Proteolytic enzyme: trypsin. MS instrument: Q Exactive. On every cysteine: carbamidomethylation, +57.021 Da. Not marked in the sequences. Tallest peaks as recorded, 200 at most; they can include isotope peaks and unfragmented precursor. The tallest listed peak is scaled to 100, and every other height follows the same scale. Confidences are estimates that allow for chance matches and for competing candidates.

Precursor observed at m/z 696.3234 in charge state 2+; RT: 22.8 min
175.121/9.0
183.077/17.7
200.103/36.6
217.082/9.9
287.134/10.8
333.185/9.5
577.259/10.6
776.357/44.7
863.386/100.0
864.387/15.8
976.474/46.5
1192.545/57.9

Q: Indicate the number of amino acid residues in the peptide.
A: The peptide is 14 residues long.

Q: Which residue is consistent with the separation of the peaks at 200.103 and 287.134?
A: The residue matching the gap of 87.031 is serine (S), residue mass 87.032.

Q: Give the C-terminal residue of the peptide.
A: Arginine (R)

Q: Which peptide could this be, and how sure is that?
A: AQSELSGAADEASR (secure, 99%)

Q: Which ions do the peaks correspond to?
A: 175.121 y1; 333.185 y3; 577.259 y5; 776.357 y8; 863.386 y9; 976.474 y10; 1192.545 y12; 200.103 b2; 287.134 b3; 183.077 b2-NH3; 217.082 SE internal; 864.387 y9 iso1

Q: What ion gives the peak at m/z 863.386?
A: The annotation at m/z 863.386 is y9, which stands for the last 9 residues (SGAADEASR), charge 1+.